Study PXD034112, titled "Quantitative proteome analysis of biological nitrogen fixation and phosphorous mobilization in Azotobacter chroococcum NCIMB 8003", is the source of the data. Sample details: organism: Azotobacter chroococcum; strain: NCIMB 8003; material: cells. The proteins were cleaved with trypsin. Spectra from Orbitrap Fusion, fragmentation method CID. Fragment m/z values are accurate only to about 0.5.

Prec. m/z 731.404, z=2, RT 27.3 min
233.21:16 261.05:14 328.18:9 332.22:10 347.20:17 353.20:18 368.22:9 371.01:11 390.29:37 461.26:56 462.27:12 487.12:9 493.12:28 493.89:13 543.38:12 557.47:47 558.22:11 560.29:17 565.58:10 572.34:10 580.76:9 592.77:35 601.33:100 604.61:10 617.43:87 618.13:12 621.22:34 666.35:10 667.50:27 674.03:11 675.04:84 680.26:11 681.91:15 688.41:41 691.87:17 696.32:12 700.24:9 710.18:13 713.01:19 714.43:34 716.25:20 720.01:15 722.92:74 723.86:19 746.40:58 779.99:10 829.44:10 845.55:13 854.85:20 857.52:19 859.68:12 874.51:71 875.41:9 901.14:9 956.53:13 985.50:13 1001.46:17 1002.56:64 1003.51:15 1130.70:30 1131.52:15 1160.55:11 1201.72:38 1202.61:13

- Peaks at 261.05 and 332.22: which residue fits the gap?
  With a residue mass of 71.04, alanine (A) matches the gap of 71.17.

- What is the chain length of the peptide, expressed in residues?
  A total of 13 residues.

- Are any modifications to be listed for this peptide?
  No modification to report.

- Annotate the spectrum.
  390.29 y3, 461.26 y4, 560.29 y5, 617.43 y6, 746.40 y7, 874.51 y8, 1002.56 y9, 1130.70 y10, 1201.72 y11, 601.33 y11++, 675.04 y12++, 261.05 b2, 332.22 b3, 716.25 b6, 845.55 b7, 1001.46 b9, 543.38 y5-NH3, 857.52 y8-NH3, 985.50 y9-NH3, 233.21 a2, 462.27 y4 13C, 875.41 y8 13C, 1003.51 y9 13C, 1131.52 y10 13C, 1202.61 y11 13C

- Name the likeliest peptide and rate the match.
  {"IFAQQQEGVASKR": "99%"}

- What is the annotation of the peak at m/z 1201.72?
  That's y11 at m/z 1201.72, in other words the last 11 residues (AQQQEGVASKR), charge 1+.

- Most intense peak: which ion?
  At m/z 601.33: y11++, corresponding to the last 11 residues (AQQQEGVASKR), charge 2+.

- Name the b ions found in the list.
  b2, b3, b6, b7 and b9.

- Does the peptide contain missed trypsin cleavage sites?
  1 left uncut: after K12.